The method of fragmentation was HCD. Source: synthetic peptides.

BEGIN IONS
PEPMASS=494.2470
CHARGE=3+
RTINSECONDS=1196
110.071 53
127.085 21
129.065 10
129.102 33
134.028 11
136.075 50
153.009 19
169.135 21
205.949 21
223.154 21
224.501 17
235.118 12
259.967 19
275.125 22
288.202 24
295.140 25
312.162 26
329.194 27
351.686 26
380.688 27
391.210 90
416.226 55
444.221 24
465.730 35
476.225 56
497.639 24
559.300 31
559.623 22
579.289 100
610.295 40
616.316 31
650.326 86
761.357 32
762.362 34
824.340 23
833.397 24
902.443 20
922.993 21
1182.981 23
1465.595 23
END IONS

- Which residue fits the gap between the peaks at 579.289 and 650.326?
  The match is alanine (A): gap 71.037, residue mass 71.037.

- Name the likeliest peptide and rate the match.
  HGPVPAGSQAYSPGR
Confidence: confident, 99%
Competing matches: nothing close

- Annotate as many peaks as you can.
  579.29 = y5; 391.21 = b4; 650.33 = y6; 416.23 = y4; 110.07 = Imm-H; 136.08 = Imm-Y; 761.36 = y7-NH3; 559.30 = b6; 616.32 = b7; 329.19 = y3; 380.69 = y7-H2O²⁺; 312.16 = y3-NH3; 902.44 = b10; 129.07 = internal AG